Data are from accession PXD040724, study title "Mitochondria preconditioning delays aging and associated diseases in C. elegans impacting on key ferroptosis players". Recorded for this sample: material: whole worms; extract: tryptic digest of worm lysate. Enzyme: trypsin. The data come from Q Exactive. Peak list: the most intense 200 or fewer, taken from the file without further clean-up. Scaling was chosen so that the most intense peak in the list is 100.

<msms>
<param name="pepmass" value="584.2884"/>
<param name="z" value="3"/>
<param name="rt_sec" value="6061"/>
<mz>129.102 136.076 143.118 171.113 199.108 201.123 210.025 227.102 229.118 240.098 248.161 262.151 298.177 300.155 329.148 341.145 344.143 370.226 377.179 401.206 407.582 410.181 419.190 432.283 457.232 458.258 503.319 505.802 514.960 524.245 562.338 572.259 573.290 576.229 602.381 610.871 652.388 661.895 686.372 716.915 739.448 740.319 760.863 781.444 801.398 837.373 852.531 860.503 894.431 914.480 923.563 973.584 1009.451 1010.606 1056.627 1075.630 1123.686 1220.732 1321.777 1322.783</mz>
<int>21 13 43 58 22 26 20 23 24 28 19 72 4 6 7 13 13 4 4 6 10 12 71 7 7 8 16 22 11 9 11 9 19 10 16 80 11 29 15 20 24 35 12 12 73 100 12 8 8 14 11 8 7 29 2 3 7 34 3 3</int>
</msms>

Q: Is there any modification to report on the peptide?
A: No, there is none to report.

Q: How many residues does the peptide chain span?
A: Residues: 15.

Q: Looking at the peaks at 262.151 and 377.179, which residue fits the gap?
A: The distance between the peaks is 115.028, which fits the residue mass of aspartate (D), 115.027.

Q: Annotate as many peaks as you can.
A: 262.151 y2; 377.179 y3; 524.245 y4; 740.319 y6; 837.373 y7; 419.190 y7^2; 458.258 b4; 573.290 b5; 686.372 b6; 801.398 b7; 401.206 b7^2; 914.480 b8; 410.181 y7-H2O^2; 344.143 internal-DLD; 457.232 internal-DLDL; 576.229 internal-PESFD

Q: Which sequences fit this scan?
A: TKDLDLDIPESFDSR
Confidence: 99%

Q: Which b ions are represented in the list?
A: b4, b5, b6, b7 and b8.

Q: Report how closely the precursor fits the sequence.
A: The theoretical value, m/z 584.2880, yields a relative error of +0.7 ppm.

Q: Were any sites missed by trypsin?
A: Missed after K2; count 1.